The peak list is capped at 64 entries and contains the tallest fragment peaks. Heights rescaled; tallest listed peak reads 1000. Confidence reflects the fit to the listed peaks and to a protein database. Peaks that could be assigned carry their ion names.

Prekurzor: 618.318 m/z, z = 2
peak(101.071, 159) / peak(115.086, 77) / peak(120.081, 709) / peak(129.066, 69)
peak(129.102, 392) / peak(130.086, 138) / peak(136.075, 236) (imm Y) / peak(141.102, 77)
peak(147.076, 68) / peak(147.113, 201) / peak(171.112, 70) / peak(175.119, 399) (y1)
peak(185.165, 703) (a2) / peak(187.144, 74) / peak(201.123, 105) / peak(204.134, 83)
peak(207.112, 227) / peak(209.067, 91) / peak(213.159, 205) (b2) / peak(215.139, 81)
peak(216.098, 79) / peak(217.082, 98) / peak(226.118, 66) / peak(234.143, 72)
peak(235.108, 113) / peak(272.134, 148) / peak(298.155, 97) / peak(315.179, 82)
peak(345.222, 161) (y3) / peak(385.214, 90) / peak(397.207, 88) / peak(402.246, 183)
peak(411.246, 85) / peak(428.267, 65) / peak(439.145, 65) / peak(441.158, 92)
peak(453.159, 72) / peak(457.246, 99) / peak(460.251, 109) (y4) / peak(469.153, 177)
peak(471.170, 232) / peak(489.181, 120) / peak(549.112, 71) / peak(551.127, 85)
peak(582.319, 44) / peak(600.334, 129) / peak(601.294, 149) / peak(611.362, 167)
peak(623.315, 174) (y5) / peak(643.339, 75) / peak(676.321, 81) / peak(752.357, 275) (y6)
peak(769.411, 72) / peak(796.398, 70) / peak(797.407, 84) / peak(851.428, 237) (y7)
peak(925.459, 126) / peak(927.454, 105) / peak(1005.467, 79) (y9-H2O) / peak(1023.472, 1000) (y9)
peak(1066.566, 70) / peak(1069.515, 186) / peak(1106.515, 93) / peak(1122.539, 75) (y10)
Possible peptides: {"LVGDVEYDVAR": 0.99}
Modified residues: none
Elemental formula: C54H86N14O19
Theoretical neutral mass: 1234.6194 Da
Bonds covered: 8 of 10
Source protein: Bifunctional protein FolD (folD, Q9KQQ6)
Observed mass: 1234.621 Da
Order not fixed by the main ion series: G3-D4, V9-A10

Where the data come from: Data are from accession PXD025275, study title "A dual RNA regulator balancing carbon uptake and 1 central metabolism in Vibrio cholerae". The specimen is from Vibrio cholerae O1 biovar El Tor str. N16961. The sample: material: cell lysate immunoprecipitate; genotype: wild type with empty vector control; treatment: anti-FLAG pull-down; medium: LB; time: mid-log phase. Proteins were subjected to digestion with trypsin. Tandem mass spectra were obtained on Q Exactive Plus by means of HCD fragmentation.